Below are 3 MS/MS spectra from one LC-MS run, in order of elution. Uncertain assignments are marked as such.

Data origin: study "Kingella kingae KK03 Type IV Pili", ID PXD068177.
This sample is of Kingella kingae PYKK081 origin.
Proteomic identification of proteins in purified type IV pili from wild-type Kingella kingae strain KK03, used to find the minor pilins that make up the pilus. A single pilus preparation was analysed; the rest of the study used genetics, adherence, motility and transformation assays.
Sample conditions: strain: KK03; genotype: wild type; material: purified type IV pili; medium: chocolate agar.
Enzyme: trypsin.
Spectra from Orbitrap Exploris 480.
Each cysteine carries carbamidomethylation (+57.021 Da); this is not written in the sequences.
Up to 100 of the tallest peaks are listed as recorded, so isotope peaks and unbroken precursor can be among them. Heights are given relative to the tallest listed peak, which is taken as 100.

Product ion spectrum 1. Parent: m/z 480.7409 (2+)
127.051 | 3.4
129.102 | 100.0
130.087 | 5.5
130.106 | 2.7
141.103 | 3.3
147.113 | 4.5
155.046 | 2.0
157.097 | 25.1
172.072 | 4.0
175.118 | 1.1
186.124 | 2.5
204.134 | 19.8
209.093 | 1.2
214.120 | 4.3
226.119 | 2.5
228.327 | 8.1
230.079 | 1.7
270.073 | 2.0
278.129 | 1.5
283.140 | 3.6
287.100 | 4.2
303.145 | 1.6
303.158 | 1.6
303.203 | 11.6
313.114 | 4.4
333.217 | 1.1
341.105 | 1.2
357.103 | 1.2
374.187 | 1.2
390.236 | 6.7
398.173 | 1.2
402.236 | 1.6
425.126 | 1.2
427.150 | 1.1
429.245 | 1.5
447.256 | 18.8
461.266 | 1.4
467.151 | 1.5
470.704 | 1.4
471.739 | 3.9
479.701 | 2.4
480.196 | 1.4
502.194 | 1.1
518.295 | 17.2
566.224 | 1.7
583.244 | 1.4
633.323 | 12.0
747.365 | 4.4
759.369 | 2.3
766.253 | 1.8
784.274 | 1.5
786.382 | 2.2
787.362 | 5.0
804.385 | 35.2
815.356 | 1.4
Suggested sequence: NVAESAANGK 30%
Observed mass: 959.467 Da
Assigned peaks: [(147.113, "y1 +K"), (204.134, "y2 +G"), (747.365, "y8"), (374.187, "y8++"), (214.120, "b2 +NV"), (129.102, "y1-H2O"), (130.087, "y1-NH3"), (186.124, "a2"), (471.739, "prec-H2O++"), (130.106, "y1-H2O iso1")]

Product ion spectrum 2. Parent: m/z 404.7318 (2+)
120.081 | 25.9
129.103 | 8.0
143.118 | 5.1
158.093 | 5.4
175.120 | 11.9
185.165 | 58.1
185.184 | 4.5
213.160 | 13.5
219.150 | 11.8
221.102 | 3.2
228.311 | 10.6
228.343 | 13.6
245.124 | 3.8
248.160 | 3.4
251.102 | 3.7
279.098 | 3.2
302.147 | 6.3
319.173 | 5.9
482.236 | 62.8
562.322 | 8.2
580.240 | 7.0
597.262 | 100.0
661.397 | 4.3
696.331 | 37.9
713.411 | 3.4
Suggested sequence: FVNTVTK 65%
Observed mass: 807.449 Da
Assigned peaks: [(248.160, "y2 +TK"), (562.322, "y5 +NTV"), (661.397, "y6 +V"), (129.103, "y1-H2O"), (219.150, "a2"), (120.081, "F immonium")]

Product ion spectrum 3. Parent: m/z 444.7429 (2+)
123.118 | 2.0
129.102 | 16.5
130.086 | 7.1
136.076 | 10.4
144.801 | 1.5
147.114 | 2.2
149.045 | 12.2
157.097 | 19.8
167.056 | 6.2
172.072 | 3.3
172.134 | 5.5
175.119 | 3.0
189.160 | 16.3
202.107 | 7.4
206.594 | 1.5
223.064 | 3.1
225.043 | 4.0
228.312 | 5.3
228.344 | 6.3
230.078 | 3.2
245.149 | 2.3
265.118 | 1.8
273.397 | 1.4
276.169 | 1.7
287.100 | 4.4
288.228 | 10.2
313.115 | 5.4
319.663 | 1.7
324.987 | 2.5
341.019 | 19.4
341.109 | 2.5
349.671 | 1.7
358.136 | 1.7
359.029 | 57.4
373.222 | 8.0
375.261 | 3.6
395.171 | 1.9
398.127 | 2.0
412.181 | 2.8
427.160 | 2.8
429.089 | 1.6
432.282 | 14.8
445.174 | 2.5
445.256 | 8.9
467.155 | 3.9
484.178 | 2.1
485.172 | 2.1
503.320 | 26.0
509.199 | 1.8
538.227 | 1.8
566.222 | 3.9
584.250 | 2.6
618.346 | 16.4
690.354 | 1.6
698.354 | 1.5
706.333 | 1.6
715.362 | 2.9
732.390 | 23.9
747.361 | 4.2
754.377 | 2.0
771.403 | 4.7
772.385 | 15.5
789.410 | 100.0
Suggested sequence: unidentified
Observed mass: 887.471 Da